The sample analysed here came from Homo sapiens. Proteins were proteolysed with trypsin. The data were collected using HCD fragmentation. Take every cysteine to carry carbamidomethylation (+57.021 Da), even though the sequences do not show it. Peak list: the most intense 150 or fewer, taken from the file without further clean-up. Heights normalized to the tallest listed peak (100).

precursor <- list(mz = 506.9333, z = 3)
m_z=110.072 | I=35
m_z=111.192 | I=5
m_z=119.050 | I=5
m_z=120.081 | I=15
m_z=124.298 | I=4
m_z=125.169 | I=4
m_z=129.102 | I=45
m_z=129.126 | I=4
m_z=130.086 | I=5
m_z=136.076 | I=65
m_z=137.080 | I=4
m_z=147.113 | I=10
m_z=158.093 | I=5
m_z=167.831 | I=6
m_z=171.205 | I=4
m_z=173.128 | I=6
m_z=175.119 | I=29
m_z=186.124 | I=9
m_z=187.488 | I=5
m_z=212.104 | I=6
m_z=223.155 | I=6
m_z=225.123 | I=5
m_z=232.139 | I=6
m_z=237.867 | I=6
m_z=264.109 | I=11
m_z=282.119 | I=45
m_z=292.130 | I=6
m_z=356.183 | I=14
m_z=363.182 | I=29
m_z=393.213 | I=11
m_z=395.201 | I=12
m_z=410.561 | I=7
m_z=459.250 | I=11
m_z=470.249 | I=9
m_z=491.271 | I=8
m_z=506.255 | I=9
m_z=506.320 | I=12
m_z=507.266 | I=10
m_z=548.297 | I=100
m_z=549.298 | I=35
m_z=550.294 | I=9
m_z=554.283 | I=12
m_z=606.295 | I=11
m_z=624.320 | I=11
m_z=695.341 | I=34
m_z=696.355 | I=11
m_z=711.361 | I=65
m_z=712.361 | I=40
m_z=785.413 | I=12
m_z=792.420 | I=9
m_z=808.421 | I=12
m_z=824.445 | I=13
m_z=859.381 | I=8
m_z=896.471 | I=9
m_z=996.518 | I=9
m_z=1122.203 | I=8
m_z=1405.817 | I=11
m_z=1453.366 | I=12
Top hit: SGHIQTALYGKMGR
Conf.: 99%
Precursor error: +0.5 ppm | Cleavages seen: 11 of 13 | Organism: Homo sapiens
Peak labels: {"175.119": "y1", "232.139": "y2", "363.182": "y3", "491.271": "y4", "548.297": "y5", "711.361": "y6", "356.183": "y6 2+", "824.445": "y7", "996.518": "y9", "282.119": "b3", "395.201": "b4", "624.320": "b6", "695.341": "b7", "808.421": "b8", "158.093": "y1-NH3", "554.283": "y10-NH3 2+", "264.109": "b3-H2O", "606.295": "b6-H2O", "186.124": "int(GK)", "110.072": "imm(H)", "136.076": "imm(Y)", "137.080": "imm(Y) isotope", "549.298": "y5 isotope", "712.361": "y6 isotope"}